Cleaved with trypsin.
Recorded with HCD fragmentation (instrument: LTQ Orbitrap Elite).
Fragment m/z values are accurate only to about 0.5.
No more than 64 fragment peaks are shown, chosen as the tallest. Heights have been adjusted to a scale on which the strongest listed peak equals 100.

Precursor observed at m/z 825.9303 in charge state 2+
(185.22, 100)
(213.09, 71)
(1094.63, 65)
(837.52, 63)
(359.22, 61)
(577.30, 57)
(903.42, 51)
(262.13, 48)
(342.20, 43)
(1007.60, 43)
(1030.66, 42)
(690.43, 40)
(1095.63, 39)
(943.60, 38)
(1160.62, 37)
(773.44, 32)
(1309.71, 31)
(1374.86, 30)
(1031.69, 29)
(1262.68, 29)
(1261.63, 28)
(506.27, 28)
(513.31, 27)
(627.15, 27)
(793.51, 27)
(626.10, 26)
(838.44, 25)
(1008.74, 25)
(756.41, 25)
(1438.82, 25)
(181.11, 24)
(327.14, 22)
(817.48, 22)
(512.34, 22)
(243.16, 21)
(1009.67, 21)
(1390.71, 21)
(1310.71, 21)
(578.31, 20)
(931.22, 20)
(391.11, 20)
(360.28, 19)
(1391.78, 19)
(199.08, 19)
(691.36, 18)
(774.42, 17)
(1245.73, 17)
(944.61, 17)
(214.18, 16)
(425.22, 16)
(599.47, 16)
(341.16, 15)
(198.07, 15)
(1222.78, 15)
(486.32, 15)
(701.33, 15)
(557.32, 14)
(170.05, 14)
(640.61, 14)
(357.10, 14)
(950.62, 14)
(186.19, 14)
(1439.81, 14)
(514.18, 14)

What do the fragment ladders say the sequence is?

The precursor's neutral mass is 1649.846 Da, given m/z 825.9303 and charge 2+.

Series: y; read from: C-terminus; start: water plus a proton (19.018):
y2 262.13: +243.11 = a gap that could be D + K/Q, or E + N, or G + W, or R + S
y3 359.22: +97.09 = P
y4 506.27: +147.05 = possibly F, or M(+15.99)
y5 577.30: +71.03 = A
y6 690.43: +113.13 = L/I
y7 837.52: +147.09 = F
y8 950.62: +113.10 = L/I
y9 1007.60: +56.98 = G
y10 1094.63: +87.03 = S
y11 1222.78: +128.15 = K/Q
y12 1309.71: +86.93 = S
y13 1438.82: +129.11 = E
What remains between the final y ion and the whole peptide (MH+)? 212.03 = a gap that could be D + P, or L/I + V

b series, read from the N-terminus, beginning at a proton (1.007):
b2 213.09: +212.08 = a gap that could be D + P, or L/I + V
b3 342.20: +129.11 = E
b5 557.32: +215.12 = a gap that could be K/Q + S, or N + T
b7 701.33: +144.01 = a gap that could be G + S

These steps get as far as [gap 212.08]ES(K/Q)SGLFLA[gap 147.05]P[gap 243.11], leaving the gaps open. Leu and Ile weigh the same, so both are written L.

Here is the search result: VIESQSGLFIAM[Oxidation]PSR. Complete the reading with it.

Gap 212.08 -> VI (212.152)
Gap 147.05 -> M[Oxidation] (147.035)
Gap 243.11 -> SR (243.133)
Calculated mass 1649.845 Da; observed 1649.846 Da.

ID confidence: very high, 99%
Peak identities: a(2) at 185.22, b(2) at 213.09, y(2) at 262.13, y(3)-H2O at 341.16, b(3) at 342.20, y(3) at 359.22, y(3) isotope at 360.28, y(4) at 506.27, b(5) at 557.32, y(5) at 577.30, y(5) isotope at 578.31, y(6) at 690.43, y(6) isotope at 691.36, b(7) at 701.33, y(7) at 837.52, y(7) isotope at 838.44, b(9)-H2O at 943.60, b(9)-H2O isotope at 944.61, y(8) at 950.62, y(9) at 1007.60, y(9) isotope at 1008.74, y(10) at 1094.63, y(10) isotope at 1095.63, y(11) at 1222.78, y(12) at 1309.71, y(12) isotope at 1310.71, y(13) at 1438.82, y(13) isotope at 1439.81